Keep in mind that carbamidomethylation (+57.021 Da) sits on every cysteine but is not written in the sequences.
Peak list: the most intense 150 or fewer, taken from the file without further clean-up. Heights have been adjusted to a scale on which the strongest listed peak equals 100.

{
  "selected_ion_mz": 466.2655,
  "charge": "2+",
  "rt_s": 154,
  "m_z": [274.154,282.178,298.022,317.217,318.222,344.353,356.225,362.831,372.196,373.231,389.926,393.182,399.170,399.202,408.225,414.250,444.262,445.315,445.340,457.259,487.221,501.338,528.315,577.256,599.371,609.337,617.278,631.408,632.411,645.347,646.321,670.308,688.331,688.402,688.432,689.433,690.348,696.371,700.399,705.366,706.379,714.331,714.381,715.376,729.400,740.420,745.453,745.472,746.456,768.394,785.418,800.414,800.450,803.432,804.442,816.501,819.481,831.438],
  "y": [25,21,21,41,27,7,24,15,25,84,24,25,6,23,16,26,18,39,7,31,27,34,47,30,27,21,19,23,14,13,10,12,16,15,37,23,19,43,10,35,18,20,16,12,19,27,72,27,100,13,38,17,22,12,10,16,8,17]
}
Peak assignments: 317.217 is y3 +VAK; 445.315 is y4 +K; 631.408 is y6 +SV; 688.432 is y7 +G; 745.453 is y8 +G; 373.231 is y8++; 816.501 is y9 +A; 487.221 is b6; 714.381 is b8 +KV; 785.418 is b9 +A; 696.371 is b8-H2O; 768.394 is b9-NH3; 457.259 is prec-H2O++; 632.411 is y6 isotope; 689.433 is y7 isotope
What it could be:
- DAGGSVKVAK (confidence 99%)
PTMs: none
Formula: C39H70N12O14
Precursor error: +3.2 ppm
Cleavages seen: 8 of 9
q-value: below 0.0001
Organism: Brucella abortus
Stretches of unproven order: S5-V6

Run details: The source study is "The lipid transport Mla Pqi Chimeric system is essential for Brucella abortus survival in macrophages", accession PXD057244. Sample organism: Brucella abortus. Recorded for this sample: material: cell lysate; extract: Strep-tag affinity pull-down of MpcA (MagStrep XT beads). The peptides result from digestion with trypsin. Spectrometer: timsTOF Pro.